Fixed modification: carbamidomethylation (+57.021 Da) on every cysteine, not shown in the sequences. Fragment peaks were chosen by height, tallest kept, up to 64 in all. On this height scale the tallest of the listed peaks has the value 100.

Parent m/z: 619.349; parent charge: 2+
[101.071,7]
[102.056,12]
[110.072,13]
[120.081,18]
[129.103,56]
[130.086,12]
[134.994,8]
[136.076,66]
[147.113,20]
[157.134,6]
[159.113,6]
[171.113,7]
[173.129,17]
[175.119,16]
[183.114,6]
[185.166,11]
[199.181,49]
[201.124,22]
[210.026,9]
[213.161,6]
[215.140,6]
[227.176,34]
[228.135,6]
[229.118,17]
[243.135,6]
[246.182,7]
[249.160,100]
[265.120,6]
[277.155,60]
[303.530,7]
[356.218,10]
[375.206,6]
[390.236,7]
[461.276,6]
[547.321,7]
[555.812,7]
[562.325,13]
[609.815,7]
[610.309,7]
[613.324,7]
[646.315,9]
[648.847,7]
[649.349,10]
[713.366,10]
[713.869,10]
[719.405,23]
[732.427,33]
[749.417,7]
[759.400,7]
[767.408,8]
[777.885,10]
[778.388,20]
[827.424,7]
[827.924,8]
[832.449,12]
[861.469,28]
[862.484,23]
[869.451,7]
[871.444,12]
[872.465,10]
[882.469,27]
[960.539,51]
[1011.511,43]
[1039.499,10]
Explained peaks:
mz,ion
147.113,y1
246.182,y2
461.276,y5
562.325,y6
732.427,y8
960.539,y10
277.155,b2
390.236,b3
129.103,y1-H2O
130.086,y1-NH3
249.160,a2
136.076,imm(Y)
Interpretation: YIIDGLTAGSVK selected as M+1
P(correct): 90%
Mods: none
Chemical formula: C56H93N13O18
Theoretical neutral mass: 1235.6762 Da
Explained intensity: 40%
Bond coverage: 7 of 11
Measured neutral mass: 1236.683 Da (M+1 peak)
Residues the ladder does not order: Y1-I2, G5-L6, A8-S10
Likely also present: ILEYTGTLTAR (2+), giving y1 175.119, b2 227.176, b3 356.218, y7 719.405, y8 882.469, y9 1011.511

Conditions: Biological source: Cohnella sp. The sample: strain: 56 VKM B-36720; genome: JAZDQE000000000; material: culture supernatant (secretome); extract: in-gel tryptic digest. The protease here was trypsin. For these measurements the instrument was Q Exactive HF and fragmentation was done by HCD.